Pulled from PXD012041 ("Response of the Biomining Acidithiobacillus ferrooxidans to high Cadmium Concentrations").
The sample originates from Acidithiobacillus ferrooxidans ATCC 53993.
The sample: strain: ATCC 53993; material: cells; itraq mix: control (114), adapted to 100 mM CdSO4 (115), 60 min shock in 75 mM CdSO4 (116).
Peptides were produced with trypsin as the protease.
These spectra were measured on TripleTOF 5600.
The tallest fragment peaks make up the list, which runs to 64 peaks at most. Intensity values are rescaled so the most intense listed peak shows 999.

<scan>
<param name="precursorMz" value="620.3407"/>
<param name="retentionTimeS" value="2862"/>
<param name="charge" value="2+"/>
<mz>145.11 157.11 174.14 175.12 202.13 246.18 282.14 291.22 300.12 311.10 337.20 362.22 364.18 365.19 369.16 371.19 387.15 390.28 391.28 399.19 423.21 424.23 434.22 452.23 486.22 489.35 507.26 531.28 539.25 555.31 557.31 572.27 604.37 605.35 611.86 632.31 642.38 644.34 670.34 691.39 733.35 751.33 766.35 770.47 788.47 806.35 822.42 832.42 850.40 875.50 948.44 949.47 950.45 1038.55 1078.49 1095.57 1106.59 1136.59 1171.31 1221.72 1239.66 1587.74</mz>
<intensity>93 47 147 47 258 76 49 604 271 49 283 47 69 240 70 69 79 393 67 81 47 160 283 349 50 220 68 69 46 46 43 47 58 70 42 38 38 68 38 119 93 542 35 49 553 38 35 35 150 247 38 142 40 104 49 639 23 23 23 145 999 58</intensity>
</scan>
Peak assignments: a1 at 174.14, b1 at 202.13, y1 at 291.22, int PSD at 300.12, a2 at 337.20, b2 at 365.19, int SPSD at 387.15, y2 at 390.28, a3 at 424.23, b3-H2O at 434.22, b3 at 452.23, y3 at 489.35, y4 at 604.37, b6 at 751.33, y6 at 788.47, b7 at 850.40, y7 at 875.50, b8 at 949.47, y8 at 1038.55
Interpretation: (itraq4)-GYSPSDVVK(itraq4)
Estimated probability: 0.99
PTMs: an iTRAQ 4-plex tag on the N-terminus and an iTRAQ 4-plex tag on K9; Calculated monoisotopic mass: 1238.6750 Da; Intensity explained: 56%; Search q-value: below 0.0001; Observed mass: 1238.667 Da